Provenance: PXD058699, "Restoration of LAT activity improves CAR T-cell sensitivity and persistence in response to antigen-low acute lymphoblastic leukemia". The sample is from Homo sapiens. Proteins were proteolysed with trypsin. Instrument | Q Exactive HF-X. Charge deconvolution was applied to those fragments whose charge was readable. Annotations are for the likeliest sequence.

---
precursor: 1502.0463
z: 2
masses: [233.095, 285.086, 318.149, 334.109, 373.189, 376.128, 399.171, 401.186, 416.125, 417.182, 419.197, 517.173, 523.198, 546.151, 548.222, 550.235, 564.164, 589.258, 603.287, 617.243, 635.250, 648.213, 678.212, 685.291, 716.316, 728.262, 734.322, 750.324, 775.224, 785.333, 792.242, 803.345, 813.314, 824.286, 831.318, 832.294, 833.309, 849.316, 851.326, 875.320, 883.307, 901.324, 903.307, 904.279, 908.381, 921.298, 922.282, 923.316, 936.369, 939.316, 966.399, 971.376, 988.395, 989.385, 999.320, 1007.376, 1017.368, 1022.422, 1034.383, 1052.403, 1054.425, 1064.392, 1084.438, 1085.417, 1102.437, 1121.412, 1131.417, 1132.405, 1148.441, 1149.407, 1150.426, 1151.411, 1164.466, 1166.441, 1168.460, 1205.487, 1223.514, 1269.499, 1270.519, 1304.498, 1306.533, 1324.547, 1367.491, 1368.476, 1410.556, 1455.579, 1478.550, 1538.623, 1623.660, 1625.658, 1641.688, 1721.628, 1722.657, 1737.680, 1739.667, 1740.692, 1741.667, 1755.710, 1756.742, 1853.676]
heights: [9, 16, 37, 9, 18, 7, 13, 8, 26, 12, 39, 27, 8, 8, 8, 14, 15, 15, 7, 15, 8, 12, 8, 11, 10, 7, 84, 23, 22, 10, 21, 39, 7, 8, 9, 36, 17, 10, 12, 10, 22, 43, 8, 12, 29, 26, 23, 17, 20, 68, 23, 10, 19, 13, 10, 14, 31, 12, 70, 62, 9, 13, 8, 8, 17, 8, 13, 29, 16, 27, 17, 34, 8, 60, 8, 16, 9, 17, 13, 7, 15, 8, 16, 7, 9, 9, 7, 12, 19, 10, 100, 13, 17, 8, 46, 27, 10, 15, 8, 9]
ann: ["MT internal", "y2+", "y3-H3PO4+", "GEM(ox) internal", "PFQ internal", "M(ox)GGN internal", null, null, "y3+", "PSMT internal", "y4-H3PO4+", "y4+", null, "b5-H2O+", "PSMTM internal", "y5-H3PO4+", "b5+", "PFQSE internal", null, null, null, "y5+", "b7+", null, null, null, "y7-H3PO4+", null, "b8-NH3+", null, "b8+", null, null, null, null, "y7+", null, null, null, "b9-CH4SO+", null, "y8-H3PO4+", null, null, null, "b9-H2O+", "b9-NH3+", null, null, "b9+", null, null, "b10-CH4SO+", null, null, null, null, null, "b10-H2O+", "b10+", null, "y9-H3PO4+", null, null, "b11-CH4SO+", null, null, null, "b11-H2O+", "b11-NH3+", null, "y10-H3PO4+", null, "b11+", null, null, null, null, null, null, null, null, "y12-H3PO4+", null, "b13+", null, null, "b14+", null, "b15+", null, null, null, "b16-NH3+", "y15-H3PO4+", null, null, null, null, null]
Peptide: DDGEM(ox)GGNFLNPFQSESYS(ph)PSMTMS(ph)V
Estimated confidence: 95%
Elemental formula: C119H177N29O52P2S3
Mass error: +1.5 ppm
Bond coverage: 14 of 25